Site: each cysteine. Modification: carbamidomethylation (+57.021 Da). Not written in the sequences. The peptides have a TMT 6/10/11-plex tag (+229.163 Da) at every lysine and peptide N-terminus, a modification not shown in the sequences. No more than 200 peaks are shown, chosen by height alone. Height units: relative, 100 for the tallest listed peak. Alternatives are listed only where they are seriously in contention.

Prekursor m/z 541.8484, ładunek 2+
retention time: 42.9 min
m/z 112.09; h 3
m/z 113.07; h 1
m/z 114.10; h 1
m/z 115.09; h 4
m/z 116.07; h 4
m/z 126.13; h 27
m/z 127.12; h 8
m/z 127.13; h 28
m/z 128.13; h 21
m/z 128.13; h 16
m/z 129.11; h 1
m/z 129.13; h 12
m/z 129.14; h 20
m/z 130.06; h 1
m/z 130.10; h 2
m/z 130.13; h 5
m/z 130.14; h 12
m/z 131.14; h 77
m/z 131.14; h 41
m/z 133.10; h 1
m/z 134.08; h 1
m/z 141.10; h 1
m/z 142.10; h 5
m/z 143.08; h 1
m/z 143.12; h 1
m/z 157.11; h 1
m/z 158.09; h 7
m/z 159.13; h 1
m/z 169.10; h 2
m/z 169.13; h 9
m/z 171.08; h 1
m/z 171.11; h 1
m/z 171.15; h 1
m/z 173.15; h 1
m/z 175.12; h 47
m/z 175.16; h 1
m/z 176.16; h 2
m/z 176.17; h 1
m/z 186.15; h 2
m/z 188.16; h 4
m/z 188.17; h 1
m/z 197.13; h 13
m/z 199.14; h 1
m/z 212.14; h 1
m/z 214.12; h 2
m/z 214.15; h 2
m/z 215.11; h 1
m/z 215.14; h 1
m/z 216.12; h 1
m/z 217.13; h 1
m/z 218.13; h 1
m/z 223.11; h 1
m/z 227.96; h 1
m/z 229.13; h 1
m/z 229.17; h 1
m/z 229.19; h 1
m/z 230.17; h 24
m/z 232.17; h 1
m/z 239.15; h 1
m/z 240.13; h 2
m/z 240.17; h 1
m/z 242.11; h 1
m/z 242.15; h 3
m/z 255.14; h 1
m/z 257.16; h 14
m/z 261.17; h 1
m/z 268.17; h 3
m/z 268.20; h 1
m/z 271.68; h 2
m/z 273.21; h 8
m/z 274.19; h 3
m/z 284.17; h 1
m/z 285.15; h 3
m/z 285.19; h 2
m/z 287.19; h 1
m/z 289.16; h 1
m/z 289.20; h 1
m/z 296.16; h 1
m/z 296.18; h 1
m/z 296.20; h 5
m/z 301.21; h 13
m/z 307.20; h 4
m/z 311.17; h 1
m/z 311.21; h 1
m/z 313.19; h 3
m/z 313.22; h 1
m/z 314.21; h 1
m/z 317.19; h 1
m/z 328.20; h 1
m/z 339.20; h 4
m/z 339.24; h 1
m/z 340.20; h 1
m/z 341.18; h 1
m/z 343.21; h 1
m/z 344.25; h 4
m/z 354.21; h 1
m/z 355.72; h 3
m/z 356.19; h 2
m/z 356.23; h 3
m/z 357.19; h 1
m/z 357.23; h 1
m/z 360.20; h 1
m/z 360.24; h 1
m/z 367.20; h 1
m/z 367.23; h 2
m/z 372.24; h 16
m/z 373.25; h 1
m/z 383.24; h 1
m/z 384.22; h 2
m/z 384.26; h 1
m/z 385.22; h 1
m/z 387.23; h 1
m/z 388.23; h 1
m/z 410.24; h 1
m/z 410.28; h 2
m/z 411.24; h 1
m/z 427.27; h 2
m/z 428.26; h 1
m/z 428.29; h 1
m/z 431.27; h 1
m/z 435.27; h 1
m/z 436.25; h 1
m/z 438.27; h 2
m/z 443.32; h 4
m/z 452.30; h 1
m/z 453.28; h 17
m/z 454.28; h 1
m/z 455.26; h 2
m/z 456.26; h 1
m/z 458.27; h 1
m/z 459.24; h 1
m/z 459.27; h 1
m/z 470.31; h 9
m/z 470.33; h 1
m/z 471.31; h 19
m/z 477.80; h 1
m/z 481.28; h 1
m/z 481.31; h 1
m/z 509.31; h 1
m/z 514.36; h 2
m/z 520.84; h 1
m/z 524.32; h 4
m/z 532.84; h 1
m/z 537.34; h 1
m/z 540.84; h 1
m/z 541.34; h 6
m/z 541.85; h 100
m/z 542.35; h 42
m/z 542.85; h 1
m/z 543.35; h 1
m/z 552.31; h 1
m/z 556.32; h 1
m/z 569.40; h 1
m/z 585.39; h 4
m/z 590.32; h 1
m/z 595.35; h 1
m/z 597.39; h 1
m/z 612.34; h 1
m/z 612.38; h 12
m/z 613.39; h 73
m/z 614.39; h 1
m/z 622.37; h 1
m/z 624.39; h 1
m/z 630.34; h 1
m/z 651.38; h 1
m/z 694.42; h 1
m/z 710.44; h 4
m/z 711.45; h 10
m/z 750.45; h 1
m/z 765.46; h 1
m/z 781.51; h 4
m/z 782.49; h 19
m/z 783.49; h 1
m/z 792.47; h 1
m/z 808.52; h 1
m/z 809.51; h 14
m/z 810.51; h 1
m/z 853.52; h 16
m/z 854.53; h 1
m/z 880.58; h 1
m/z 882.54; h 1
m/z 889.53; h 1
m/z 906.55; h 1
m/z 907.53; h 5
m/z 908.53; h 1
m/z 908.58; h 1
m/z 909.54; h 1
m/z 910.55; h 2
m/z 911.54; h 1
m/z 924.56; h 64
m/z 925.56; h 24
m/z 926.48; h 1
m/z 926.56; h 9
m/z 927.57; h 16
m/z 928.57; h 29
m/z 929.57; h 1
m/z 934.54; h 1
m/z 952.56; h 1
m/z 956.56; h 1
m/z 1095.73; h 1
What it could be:
1. AAVAAPVVR - near certain
Modified residues: only the fixed ones; Molecular formula: C46[13C]4H88N13[15N]O12; Calculated monoisotopic mass: 1081.6811 Da; Error: +1.1 ppm; Intensity explained: 74%; Bond coverage: 7 of 8; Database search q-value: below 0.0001; Taxon: Drosophila melanogaster; Order not shown by the fragments: none
Assigned peaks: 112.09 immonium R-NH3, 115.09 int. AA-CO, 126.13 tag reporter, 127.12 tag reporter, 127.13 tag reporter, 128.13 tag reporter, 128.13 tag reporter, 129.11 immonium R, 129.13 tag reporter, 129.14 tag reporter, 130.13 tag reporter, 130.14 tag reporter, 131.14 tag reporter, 131.14 tag reporter, 141.10 int. AP-CO, 143.08 int. AA, 143.12 int. AV-CO, 157.11 y1-H2O, 158.09 y1-NH3, 169.10 int. AP, 169.13 int. PV-CO, 171.11 int. AV, 171.15 int. VV-CO, 175.12 y1, 197.13 int. PV, 199.14 int. VV, 230.17 tag ion, 240.13 int. AAP, 242.15 int. AVA, 257.16 y2-NH3, 268.17 int. APV, 273.21 a1, 274.19 y2, 296.20 int. PVV, 301.21 b1, 313.19 int. AVAA, 339.20 int. VAAP, 344.25 a2, 367.23 int. APVV, 372.24 b2, 373.25 y3, 443.32 a3, 452.30 y4-H2O, 453.28 y4-NH3, 454.28 y4-NH3 13C, 470.31 y4, 471.31 b3, 524.32 y5-NH3, 532.84 precursor-H2O(2+), 541.85 precursor(2+), 542.35 precursor(2+) 13C, 542.85 precursor(2+) 13C2, 585.39 a5, 595.35 y6-NH3, 612.38 y6, 613.39 b5, 614.39 b5 13C, 694.42 y7-NH3, 710.44 b6, 711.45 y7, 765.46 y8-NH3, 781.51 a7, 782.49 y8, 783.49 y8 13C, 809.51 b7, 810.51 b7 13C, 880.58 a8, 908.58 b8

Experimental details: Sample origin: Drosophila melanogaster. Sample conditions: material: embryos; time: 18-24 h after egg laying; extract: anti-HA immunoprecipitation; mixed conditions: BRWD3-HA IP and Oregon-R control IP, 3 replicates each. Peptides were produced with trypsin as the protease. Instrument used: Orbitrap Fusion. Fragmentation used: HCD.